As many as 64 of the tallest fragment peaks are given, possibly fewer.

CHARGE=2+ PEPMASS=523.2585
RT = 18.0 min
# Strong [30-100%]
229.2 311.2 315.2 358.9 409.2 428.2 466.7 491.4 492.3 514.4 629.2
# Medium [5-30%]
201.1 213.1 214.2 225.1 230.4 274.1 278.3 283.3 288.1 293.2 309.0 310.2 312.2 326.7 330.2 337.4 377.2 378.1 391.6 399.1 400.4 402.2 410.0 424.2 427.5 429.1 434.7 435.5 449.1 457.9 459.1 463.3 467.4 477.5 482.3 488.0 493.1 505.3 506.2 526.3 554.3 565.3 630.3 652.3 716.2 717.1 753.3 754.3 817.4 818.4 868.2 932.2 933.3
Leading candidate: LDTSHGM(ox)IR
Probability correct: 0.99
Monoisotopic mass: 1044.5022 Da
Explained intensity: 43%
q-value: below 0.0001
Protein match: Peptide methionine sulfoxide reductase MsrB (msrB, P54155)
Position in protein: 79-87
Precursor neutral mass: 1044.502 Da
Order not shown by the fragments: G6-M7, I8-R9
Fragment annotation: a2 201.1 | b2 229.2 | y2 288.1 | y5^2 315.2 | b3 330.2 | y6^2 358.9 | b4-18 399.1 | y7^2 409.2 | y8^2 466.7 | y4 492.3 | y4 isotope 493.1 | precursor-18^2 514.4 | a5 526.3 | b5 554.3 | y5 629.2 | y5 isotope 630.3 | y6 716.2 | y6 isotope 717.1 | y7 817.4 | y7 isotope 818.4

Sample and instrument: Sample origin: Bacillus subtilis subsp. subtilis NCIB 3610 = ATCC 6051 = DSM 10. Sample conditions: strain: NCIB 3610; material: pellicle biofilm cells; time: 28 h. Digested with trypsin. Note that fragmentation was by HCD. Low-resolution MS/MS; allow 0.5 m/z on fragment masses.